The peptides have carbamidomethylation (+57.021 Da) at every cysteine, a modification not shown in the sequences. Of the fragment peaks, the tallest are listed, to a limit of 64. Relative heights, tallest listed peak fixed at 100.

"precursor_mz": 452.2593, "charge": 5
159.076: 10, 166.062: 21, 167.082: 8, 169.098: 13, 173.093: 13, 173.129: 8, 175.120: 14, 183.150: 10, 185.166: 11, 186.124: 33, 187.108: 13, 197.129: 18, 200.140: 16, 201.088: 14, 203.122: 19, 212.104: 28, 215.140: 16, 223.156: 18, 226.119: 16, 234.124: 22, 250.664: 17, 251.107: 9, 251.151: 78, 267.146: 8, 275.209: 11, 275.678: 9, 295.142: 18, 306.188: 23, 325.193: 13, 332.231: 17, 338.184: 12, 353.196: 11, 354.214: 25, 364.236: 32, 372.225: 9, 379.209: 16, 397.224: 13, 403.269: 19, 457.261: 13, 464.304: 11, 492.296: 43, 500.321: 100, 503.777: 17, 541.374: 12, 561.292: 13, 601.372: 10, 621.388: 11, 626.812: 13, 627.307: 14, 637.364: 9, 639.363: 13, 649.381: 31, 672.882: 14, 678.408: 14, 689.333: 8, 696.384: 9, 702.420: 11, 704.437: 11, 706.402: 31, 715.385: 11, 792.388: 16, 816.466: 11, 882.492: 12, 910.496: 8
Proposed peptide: IHIAGFGPNRPIAPNTTPAGKK, probability 0.99
Modifications: none | Formula: C102H165N31O27 | Theoretical neutral mass: 2256.2491 Da | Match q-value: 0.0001 | Species: Kuenenia stuttgartiensis | Observed mass: 2256.260 Da
Explained peaks:
159.076: 10 unassigned, 166.062: 21 unassigned, 167.082: 8 unassigned, 169.098: 13 unassigned, 173.093: 13 unassigned, 173.129: 8 unassigned, 175.120: 14 unassigned, 183.150: 10 unassigned, 185.166: 11 unassigned, 186.124: 33 unassigned, 187.108: 13 unassigned, 197.129: 18 unassigned, 200.140: 16 unassigned, 201.088: 14 unassigned, 203.122: 19 unassigned, 212.104: 28 unassigned, 215.140: 16 unassigned, 223.156: 18 a2, 226.119: 16 PAG internal, 234.124: 22 unassigned, 250.664: 17 y5++, 251.107: 9 unassigned, 251.151: 78 b2, 267.146: 8 unassigned, 275.209: 11 y2, 275.678: 9 unassigned, 295.142: 18 unassigned, 306.188: 23 unassigned, 325.193: 13 unassigned, 332.231: 17 y3, 338.184: 12 unassigned, 353.196: 11 unassigned, 354.214: 25 PAGK internal, 364.236: 32 b3, 372.225: 9 unassigned, 379.209: 16 HIAG internal, 397.224: 13 b8++, 403.269: 19 y4, 457.261: 13 y9++, 464.304: 11 unassigned, 492.296: 43 b5, 500.321: 100 y5, 503.777: 17 unassigned, 541.374: 12 unassigned, 561.292: 13 unassigned, 601.372: 10 y6, 621.388: 11 unassigned, 626.812: 13 unassigned, 627.307: 14 unassigned, 637.364: 9 b12++, 639.363: 13 b6, 649.381: 31 PNRPIA internal, 672.882: 14 b13++, 678.408: 14 unassigned, 689.333: 8 unassigned, 696.384: 9 b7, 702.420: 11 y7, 704.437: 11 unassigned, 706.402: 31 unassigned, 715.385: 11 unassigned, 792.388: 16 unassigned, 816.466: 11 y8, 882.492: 12 unassigned, 910.496: 8 unassigned

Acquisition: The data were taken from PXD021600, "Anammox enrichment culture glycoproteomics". The study covers Candidatus Kuenenia stuttgartensis and Candidatus Brocadia sapporoensis. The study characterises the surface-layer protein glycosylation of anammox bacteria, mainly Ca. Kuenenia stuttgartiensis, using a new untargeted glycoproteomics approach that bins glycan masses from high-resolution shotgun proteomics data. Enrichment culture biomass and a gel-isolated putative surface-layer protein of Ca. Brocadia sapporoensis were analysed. The sample: material: enrichment culture biomass. The protease here was trypsin. Spectra were recorded on Q Exactive using HCD fragmentation.